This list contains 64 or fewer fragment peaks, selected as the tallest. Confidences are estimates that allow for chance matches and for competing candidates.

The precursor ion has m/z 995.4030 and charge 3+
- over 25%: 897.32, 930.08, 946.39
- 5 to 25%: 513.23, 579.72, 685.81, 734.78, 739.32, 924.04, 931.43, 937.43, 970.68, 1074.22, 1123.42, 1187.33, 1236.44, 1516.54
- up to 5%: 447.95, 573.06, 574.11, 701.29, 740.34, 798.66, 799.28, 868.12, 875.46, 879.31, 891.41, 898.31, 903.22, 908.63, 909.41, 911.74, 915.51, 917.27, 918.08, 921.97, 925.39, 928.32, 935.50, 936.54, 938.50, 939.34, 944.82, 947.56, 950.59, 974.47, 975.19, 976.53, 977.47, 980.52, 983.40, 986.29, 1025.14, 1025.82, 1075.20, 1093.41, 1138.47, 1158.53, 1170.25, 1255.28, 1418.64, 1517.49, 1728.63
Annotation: none made
Peptide: none found

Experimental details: Material from Homo sapiens was analysed. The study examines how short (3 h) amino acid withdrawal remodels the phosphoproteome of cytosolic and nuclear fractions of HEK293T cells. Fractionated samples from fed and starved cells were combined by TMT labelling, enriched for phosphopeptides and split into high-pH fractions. Recorded for this sample: strain: HEK293T; material: cells; extract: phosphopeptide enrichment (Fe-NTA); fraction: 1. Proteins were cut into peptides with trypsin. For these measurements the instrument was Orbitrap Fusion Lumos and fragmentation was done by CID. Low-resolution MS/MS; allow 0.5 m/z on fragment masses.